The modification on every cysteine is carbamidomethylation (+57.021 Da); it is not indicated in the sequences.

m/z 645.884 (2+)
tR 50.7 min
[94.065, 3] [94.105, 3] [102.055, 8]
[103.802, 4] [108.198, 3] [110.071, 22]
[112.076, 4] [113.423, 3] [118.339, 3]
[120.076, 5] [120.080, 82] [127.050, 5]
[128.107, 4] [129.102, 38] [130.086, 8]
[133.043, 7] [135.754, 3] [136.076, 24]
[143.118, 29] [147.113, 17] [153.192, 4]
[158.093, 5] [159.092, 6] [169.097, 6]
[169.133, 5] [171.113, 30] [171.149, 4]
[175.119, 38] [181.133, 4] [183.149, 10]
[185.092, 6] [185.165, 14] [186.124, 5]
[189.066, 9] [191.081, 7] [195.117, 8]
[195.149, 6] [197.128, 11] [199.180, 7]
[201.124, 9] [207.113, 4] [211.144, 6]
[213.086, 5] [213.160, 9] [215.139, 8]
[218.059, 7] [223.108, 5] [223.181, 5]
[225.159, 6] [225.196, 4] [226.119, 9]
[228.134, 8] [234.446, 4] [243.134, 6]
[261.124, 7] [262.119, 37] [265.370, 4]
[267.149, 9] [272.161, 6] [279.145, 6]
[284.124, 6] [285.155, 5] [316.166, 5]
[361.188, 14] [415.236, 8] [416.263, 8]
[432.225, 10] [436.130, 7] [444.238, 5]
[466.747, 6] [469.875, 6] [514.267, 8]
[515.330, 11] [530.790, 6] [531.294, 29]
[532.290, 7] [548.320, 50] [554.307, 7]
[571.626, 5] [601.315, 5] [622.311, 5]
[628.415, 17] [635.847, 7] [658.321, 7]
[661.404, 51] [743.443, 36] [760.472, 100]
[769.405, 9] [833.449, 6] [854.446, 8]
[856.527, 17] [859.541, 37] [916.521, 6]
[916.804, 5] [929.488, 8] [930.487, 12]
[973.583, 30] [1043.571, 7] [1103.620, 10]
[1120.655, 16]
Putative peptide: AVFNVVLPYIR (prob. 0.99)
PTMs: none
Elemental formula: C63H99N15O14
Share of listed intensity explained: 56%
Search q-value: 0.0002
Measured neutral mass: 1289.753 Da
Cleavage: one end was not made by the enzyme
Peaks accounted for:
imm(F) 120.08
imm(Y) 136.08
a(2) 143.12
y(1)-NH3 158.09
b(2) 171.11
y(1) 175.12
int(LP-CO) 183.15
int(VL-CO) 185.17
int(LP) 211.14
int(VL) 213.16
int(PY) 261.12
int(FN) 262.12
int(VFN) 361.19
b(4) 432.23
b(5)-NH3 514.27
b(5) 531.29
y(4) 548.32
y(5) 661.40
b(7) 743.44
y(6) 760.47
y(7) 859.54
y(8) 973.58
y(9)-NH3 1103.62
y(9) 1120.66

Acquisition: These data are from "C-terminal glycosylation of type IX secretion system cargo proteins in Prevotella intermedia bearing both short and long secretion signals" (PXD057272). organism=Prevotella intermedia ATCC 25611 = DSM 20706. Experimental condition: strain: ATCC 25611; medium: brain-heart infusion and tryptic soy broth with hemin, vitamin K and cysteine; time: 24 h growth. The proteins underwent trypsin digestion. The instrument in this experiment was Orbitrap Fusion Lumos.